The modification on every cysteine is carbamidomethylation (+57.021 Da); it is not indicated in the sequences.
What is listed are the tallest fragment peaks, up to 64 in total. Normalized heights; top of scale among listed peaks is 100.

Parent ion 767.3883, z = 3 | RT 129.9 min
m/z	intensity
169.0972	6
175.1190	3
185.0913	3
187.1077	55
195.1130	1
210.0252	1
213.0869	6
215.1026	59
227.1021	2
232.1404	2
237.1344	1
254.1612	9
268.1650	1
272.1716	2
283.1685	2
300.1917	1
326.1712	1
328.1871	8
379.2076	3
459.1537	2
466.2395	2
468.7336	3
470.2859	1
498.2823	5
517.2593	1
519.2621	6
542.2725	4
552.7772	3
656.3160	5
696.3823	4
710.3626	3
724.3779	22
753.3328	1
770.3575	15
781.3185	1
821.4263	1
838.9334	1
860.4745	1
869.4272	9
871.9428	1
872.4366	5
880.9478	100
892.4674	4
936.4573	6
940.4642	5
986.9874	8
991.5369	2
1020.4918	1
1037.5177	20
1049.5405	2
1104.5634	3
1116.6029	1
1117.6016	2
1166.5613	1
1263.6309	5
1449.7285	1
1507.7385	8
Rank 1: DVIPDPRPFPEPAVNNYFGR, probability 99%
Calculated monoisotopic mass: 2299.1386 Da | Precursor error: +2.0 ppm | Explained intensity: 89% | Backbone bonds with an ion: 14 of 19 | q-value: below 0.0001
Peak identities: 175.1190 y1, 232.1404 y2, 379.2076 y3, 542.2725 y4, 656.3160 y5, 770.3575 y6, 869.4272 y7, 940.4642 y8, 1037.5177 y9, 519.2621 y9^2, 1166.5613 y10, 1507.7385 y13, 880.9478 y15^2, 986.9874 y17^2, 215.1026 b2, 328.1871 b3, 1263.6309 b11, 753.3328 y6-NH3, 1020.4918 y9-NH3, 871.9428 y15-H2O^2, 872.4366 y15-NH3^2, 187.1077 a2, 300.1917 a3, 169.0972 int PA, 185.0913 int PD-CO, 213.0869 int PD, 227.1021 int PE, 254.1612 int PR, 268.1650 int PAV, 326.1712 int IPD, 466.2395 int PDPR, 498.2823 int PRPF, 710.3626 int PDPRPF, 724.3779 int PRPFPE

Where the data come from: Species listed for the study: Leishmania tarentolae and Trypanosoma cruzi cruzi. Peptides were produced with trypsin as the protease. Which instrument and fragmentation? Q Exactive and HCD.